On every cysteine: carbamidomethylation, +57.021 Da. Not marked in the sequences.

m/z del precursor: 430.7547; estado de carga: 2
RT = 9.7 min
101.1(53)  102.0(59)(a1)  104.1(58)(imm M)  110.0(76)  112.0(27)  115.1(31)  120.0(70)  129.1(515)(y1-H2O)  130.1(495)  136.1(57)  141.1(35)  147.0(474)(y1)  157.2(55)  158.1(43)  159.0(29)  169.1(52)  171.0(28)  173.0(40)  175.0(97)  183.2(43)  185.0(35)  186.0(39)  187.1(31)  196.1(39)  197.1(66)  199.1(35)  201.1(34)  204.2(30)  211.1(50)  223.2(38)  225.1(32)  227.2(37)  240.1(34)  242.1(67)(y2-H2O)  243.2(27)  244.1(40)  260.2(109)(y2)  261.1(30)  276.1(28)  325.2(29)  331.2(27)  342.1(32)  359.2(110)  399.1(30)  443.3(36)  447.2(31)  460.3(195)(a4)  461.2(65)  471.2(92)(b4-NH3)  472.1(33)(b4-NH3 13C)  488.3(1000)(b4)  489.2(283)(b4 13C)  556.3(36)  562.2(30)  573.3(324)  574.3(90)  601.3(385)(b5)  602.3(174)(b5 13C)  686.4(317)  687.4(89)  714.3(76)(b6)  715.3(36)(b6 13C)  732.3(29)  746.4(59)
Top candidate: EMARILK - 0.35; QMSLLLR - 0.25
Another sequence also explains some of the peaks.

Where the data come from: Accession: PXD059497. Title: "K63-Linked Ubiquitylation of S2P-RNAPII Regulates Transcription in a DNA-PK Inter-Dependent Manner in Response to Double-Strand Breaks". Origin (species): Homo sapiens. The study examines which proteins interact with serine-2-phosphorylated RNA polymerase II (Polr2a) after DNA double-strand breaks. U2OS cells were left untreated or treated with neocarzinostatin for 30 minutes or 2 hours. Lysates were immunoprecipitated with an anti-S2P-RNAPII antibody or control IgG and analysed by label-free quantitation. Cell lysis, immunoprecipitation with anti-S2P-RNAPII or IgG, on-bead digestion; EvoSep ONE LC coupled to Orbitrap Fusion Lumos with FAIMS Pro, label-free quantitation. Experimental condition: strain: U2OS; material: cell lysate immunoprecipitate; treatment: neocarzinostatin; time: 2 h; antibody: S2P-RNAPII; extract: immunoprecipitation, on-bead digestion. Proteins were proteolysed with trypsin. Acquired on Orbitrap Fusion Lumos with HCD. Fragment tolerance: 0.5 m/z.